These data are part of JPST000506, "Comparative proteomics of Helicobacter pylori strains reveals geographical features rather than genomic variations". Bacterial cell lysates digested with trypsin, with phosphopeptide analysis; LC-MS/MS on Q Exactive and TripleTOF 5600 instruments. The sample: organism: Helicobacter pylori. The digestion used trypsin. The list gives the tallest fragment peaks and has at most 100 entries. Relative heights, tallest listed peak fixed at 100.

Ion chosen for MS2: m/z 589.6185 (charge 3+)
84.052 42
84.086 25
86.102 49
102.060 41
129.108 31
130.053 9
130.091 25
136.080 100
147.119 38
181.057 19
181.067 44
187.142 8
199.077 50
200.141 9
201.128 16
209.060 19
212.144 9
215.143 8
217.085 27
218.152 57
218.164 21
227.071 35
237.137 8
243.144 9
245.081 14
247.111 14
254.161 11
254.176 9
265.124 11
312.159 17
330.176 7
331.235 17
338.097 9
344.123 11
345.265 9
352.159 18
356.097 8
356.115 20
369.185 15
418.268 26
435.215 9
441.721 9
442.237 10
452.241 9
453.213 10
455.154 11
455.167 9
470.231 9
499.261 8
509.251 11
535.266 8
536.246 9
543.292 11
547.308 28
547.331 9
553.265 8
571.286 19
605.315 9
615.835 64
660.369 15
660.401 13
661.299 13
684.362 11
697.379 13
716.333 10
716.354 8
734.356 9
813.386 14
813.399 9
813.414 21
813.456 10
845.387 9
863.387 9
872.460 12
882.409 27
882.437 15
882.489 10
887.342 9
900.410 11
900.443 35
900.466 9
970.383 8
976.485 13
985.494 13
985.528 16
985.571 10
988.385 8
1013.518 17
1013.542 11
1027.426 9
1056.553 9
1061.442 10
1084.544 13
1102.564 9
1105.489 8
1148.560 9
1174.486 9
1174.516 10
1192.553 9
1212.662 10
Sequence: EDEYPRDTTLESLAK
Reliability: tentative, 50%
Lower-ranked matches: EDEYPRDTTIESLAK - tentative, 50%
The sequence fits with Ile and with Leu.
Precursor neutral mass: 1765.834 Da
Matched peaks for the first candidate:
147.12  y1
218.15  y2
331.24  y3
418.27  y4
547.31  y5
660.40  y6
615.84  y11^2+
697.38  y12^2+
245.08  b2
130.09  y1-NH3
200.14  y2-H2O
201.13  y2-NH3
1212.66  y11-H2O
227.07  b2-H2O
356.12  b3-H2O
887.34  b7-H2O
988.39  b8-H2O
217.09  a2
369.19  PRD internal
571.29  PRDTT internal